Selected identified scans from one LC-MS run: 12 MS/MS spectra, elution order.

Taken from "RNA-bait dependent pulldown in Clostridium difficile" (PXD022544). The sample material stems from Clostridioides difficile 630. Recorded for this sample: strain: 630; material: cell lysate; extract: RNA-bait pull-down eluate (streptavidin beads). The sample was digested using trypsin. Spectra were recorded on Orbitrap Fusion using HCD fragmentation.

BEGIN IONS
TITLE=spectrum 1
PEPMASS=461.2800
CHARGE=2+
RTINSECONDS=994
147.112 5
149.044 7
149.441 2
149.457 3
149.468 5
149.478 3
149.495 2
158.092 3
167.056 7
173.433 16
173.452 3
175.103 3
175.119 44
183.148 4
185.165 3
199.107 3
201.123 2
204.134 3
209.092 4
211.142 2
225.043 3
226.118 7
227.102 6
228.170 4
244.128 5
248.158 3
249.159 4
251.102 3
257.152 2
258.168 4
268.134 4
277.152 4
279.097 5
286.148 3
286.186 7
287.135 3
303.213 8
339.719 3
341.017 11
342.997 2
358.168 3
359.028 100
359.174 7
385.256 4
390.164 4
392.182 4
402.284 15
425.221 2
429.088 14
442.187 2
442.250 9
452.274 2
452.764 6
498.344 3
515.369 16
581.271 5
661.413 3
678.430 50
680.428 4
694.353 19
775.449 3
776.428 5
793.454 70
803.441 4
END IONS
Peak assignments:
175.119 y1
303.213 y2
402.284 y3
515.369 y4
678.430 y5
339.719 y5^2
793.454 y6
244.128 b2
158.092 y1-NH3
286.186 y2-NH3
385.256 y3-NH3
498.344 y4-NH3
661.413 y5-NH3
775.449 y6-H2O
776.428 y6-NH3
226.118 b2-H2O
227.102 b2-NH3
390.164 b3-NH3
452.274 precursor-H2O^2
452.764 precursor-NH3^2
228.170 internal VK
249.159 internal YL-CO
251.102 internal DY-CO
277.152 internal YL
279.097 internal DY
392.182 internal DYL
Candidates, best first:
* KDYLVKR - 99%

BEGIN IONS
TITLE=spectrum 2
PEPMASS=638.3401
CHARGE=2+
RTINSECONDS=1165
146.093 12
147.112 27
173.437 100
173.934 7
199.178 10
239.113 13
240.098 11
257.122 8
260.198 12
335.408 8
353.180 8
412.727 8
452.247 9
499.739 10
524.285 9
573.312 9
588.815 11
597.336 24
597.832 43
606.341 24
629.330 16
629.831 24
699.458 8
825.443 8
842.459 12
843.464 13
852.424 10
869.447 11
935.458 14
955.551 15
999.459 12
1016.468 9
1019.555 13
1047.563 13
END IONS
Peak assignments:
147.112 y1
260.198 y2
1019.555 y8
257.122 b2
869.447 b7
1016.468 b8
955.551 y8-CH4SO
239.113 b2-H2O
240.098 b2-NH3
353.180 b3-NH3
452.247 b4-NH3
852.424 b7-NH3
999.459 b8-NH3
499.739 b8-H2O^2
606.341 precursor-CH4SO^2
629.330 precursor-H2O^2
629.831 precursor-NH3^2
Candidates, best first:
* QQIVRDEM[Oxidation]LK - 90%

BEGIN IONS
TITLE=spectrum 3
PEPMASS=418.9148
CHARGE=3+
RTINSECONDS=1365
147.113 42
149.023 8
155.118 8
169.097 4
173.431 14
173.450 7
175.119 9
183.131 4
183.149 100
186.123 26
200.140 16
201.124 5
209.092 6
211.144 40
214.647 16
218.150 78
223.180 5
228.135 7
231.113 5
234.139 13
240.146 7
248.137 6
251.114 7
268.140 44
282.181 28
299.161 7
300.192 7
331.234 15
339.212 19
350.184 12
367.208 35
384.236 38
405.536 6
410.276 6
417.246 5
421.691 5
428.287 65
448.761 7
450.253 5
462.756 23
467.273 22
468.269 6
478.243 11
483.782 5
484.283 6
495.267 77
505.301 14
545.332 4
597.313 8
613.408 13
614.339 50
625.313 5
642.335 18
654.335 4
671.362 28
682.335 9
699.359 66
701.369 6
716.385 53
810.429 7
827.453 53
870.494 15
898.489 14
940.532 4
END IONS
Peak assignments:
147.113 y1
218.150 y2
331.234 y3
428.287 y4
214.647 y4^2
613.408 y6
268.140 b2
367.208 b3
495.267 b4
248.137 b4^2
642.335 b5
699.359 b6
350.184 b6^2
827.453 b7
462.756 b8^2
200.140 y2-H2O
201.124 y2-NH3
410.276 y4-H2O
251.114 b2-NH3
478.243 b4-NH3
625.313 b5-NH3
682.335 b6-NH3
810.429 b7-NH3
240.146 a2
339.212 a3
467.273 a4
614.339 a5
671.362 a6
183.149 internal PI-CO
186.123 internal GK
211.144 internal PI
228.135 internal VQ
282.181 internal PIA
384.236 internal RVQ
Candidates, best first:
* [Gln->pyro-Glu]-QRVQFGKPIAK - 99%

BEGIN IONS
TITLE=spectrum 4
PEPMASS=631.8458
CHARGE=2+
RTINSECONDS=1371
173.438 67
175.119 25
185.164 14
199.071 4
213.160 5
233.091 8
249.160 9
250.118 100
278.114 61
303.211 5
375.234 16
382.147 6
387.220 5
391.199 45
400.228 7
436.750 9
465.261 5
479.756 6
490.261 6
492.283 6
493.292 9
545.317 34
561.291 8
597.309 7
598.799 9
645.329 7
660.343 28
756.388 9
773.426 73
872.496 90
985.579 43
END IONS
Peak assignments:
175.119 y1
303.211 y2
545.317 y4
660.343 y5
773.426 y6
387.220 y6^2
872.496 y7
436.750 y7^2
985.579 y8
493.292 y8^2
278.114 b2
391.199 b3
490.261 b4
400.228 y3-NH3
250.118 a2
185.164 internal IV-CO
213.160 internal IV
Candidates, best first:
* NYIVLDQNKR - 99%

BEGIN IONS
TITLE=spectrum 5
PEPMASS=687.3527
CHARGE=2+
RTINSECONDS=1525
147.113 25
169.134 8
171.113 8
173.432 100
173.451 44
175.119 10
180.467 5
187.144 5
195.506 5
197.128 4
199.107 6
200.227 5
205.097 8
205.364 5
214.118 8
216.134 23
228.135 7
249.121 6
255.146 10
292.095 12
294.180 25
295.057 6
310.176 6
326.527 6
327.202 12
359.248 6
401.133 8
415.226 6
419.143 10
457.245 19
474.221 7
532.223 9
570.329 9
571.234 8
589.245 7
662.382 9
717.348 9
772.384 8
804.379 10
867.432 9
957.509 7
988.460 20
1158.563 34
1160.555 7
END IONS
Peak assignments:
147.113 y1
294.180 y2
457.245 y3
570.329 y4
772.384 y6
988.460 y8
1158.563 y10
216.134 b2
804.379 b8
199.107 b2-NH3
255.146 b3-H2O
419.143 internal SESD
Candidates, best first:
* SKGLSESDIYFK - 99%

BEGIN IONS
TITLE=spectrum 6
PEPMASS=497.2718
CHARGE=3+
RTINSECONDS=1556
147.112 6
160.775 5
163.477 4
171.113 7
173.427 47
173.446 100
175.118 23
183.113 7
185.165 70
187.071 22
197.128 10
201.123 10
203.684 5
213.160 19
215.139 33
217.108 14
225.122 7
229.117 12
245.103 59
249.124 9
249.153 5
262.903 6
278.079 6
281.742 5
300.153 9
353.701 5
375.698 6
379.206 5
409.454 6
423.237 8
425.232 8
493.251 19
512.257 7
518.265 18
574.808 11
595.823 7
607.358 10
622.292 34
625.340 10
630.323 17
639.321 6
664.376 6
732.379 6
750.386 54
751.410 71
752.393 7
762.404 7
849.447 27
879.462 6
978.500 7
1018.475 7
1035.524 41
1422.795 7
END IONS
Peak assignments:
175.118 y1
379.206 y3
493.251 y4
622.292 y5
750.386 y6
375.698 y6^2
849.447 y7
425.232 y7^2
978.500 y8
1035.524 y9
518.265 y9^2
574.808 y10^2
639.321 y11^2
213.160 b2
732.379 y6-H2O
1018.475 y9-NH3
630.323 y11-H2O^2
185.165 a2
171.113 internal IG
187.071 internal GE
201.123 internal VE-CO
229.117 internal VE
300.153 internal EIG
Candidates, best first:
* LVEIGEVKENGFR - 99%

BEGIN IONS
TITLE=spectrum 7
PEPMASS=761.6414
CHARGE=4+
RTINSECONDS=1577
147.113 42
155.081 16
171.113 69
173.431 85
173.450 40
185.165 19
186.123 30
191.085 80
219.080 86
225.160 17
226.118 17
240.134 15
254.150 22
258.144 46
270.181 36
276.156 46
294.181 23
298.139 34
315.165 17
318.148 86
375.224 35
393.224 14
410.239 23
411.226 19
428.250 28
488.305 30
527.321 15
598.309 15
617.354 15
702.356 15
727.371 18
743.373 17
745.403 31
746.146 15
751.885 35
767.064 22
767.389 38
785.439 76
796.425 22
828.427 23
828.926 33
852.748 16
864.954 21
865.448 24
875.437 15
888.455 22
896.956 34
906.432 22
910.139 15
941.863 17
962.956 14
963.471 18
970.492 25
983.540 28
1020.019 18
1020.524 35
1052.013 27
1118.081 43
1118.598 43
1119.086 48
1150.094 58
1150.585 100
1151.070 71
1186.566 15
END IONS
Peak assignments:
147.113 y1
276.156 y2
375.224 y3
488.305 y4
617.354 y5
785.439 y7
393.224 y7^2
983.540 y9
828.427 y16^2
896.956 y17^2
598.309 y17^3
970.492 y18^2
1052.013 y19^2
1150.094 y21^2
767.064 y21^3
219.080 b2
318.148 b3
745.403 b7
852.748 b24^3
258.144 y2-H2O
796.425 y16-CH4SO^2
864.954 y17-CH4SO^2
888.455 y17-NH3^2
1020.019 y19-CH4SO^2
1118.081 y21-CH4SO^2
155.081 b2-CH4SO
254.150 b3-CH4SO
727.371 b7-H2O
191.085 a2
171.113 internal AV
186.123 internal GK
298.139 internal PAE
315.165 internal EGK
411.226 internal PAEI
428.250 internal EGKL
828.926 y16^2+i
865.448 y17-CH4SO^2+i
1020.524 y19-CH4SO^2+i
Candidates, best first:
* M[Oxidation]AVEGKLPVYFHGRPGGM[Oxidation]TPTPAEIVEK - 98%

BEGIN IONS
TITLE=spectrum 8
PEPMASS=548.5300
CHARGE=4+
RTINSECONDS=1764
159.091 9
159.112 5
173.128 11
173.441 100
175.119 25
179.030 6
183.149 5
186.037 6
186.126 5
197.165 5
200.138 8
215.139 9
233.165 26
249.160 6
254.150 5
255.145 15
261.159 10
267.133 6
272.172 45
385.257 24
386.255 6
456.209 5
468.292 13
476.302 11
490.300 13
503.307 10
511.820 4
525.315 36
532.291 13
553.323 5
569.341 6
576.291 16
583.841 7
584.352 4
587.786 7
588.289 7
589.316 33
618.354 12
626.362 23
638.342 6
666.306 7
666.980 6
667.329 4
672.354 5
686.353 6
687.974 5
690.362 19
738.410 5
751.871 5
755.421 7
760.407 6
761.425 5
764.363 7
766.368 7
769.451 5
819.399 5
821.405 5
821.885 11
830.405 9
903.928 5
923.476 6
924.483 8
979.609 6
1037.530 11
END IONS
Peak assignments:
175.119 y1
576.291 y4
760.407 y6
923.476 y7
1037.530 y8
587.786 y9^2
766.368 y12^2
830.405 y13^2
261.159 b2
751.871 b13^2
672.354 y5-NH3
821.405 y13-H2O^2
821.885 y13-NH3^2
233.165 a2
588.289 y9^2+i
Candidates, best first:
* FIASIQEEVHNYAITYHR - 99%

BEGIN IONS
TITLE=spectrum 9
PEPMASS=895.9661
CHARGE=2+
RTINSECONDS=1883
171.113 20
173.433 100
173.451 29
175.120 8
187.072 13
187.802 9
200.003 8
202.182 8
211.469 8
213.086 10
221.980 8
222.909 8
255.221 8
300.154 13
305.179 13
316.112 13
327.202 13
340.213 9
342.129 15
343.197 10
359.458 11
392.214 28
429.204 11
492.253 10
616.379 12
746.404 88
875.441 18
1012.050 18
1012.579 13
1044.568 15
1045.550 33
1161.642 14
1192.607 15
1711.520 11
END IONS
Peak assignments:
305.179 y3
392.214 y4
746.404 y8
875.441 y9
1045.550 y11
1192.607 y12
171.113 b2
300.154 internal IGE
316.112 internal GEE
Candidates, best first:
* VAIGEEFGLEPGSISTGK - 90%

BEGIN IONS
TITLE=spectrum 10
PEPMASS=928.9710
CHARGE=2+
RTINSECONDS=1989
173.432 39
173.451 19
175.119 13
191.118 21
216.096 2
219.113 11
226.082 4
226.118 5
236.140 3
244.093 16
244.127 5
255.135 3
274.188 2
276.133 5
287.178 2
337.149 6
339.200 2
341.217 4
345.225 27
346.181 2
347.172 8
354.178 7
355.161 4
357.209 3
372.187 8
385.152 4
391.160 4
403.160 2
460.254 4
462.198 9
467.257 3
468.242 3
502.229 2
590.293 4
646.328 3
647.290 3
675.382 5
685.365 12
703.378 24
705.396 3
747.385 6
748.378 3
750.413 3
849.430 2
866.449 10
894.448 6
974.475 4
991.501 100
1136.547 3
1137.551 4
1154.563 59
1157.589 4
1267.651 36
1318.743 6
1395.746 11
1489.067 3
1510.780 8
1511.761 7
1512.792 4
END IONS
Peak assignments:
175.119 y1
274.188 y2
345.225 y3
460.254 y4
646.328 y5
747.385 y6
894.448 y7
991.501 y8
1154.563 y9
1267.651 y10
1395.746 y11
1510.780 y12
219.113 b2
347.172 b3
462.198 b4
590.293 b5
703.378 b6
866.449 b7
974.475 y8-NH3
1136.547 y9-H2O
685.365 b6-H2O
191.118 a2
675.382 a6
244.093 internal QD
276.133 internal FQ
372.187 internal QDK
385.152 internal TWD-H2O
391.160 internal FQD
403.160 internal TWD
Candidates, best first:
* AFQDKLYPFTWDAVR - 99%

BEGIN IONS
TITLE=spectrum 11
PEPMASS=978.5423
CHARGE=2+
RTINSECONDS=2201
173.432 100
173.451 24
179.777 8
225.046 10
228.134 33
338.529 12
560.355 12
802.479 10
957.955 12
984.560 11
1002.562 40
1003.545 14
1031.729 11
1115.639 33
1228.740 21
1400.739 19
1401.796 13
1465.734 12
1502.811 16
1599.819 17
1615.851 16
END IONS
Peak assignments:
560.355 y5
802.479 y7
1002.562 y9
1115.639 y10
1228.740 y11
1615.851 y15
228.134 b3
984.560 y9-H2O
1465.734 b15-H2O
Candidates, best first:
* GGLINTGDLIEALESGKIR - 90%

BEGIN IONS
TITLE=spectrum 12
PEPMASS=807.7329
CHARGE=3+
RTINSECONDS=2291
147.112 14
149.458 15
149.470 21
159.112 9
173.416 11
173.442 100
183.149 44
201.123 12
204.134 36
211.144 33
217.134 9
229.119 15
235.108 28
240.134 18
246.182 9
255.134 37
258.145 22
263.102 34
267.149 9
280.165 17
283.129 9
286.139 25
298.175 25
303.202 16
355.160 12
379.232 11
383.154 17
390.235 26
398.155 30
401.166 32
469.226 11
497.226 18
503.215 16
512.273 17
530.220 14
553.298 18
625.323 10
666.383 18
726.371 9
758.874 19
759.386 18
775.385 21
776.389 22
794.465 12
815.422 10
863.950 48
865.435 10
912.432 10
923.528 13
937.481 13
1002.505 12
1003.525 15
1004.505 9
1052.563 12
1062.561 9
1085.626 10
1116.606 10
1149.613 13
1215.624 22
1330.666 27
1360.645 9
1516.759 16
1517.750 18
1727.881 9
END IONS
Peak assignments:
147.112 y1
204.134 y2
303.202 y3
390.235 y4
553.298 y5
666.383 y6
923.528 y8
1052.563 y9
1215.624 y10
1330.666 y11
1516.759 y13
758.874 y13^2
815.422 y14^2
863.950 y15^2
937.481 y16^2
286.139 b3
401.166 b4
1002.505 y17-NH3^2
383.154 b4-H2O
530.220 b5-H2O
258.145 a3
280.165 internal PLS-H2O
298.175 internal PLS
512.273 internal PLSVD
1517.750 y13+i
Candidates, best first:
* DGIDFFPLSVDYEEKLYSVGK - 99%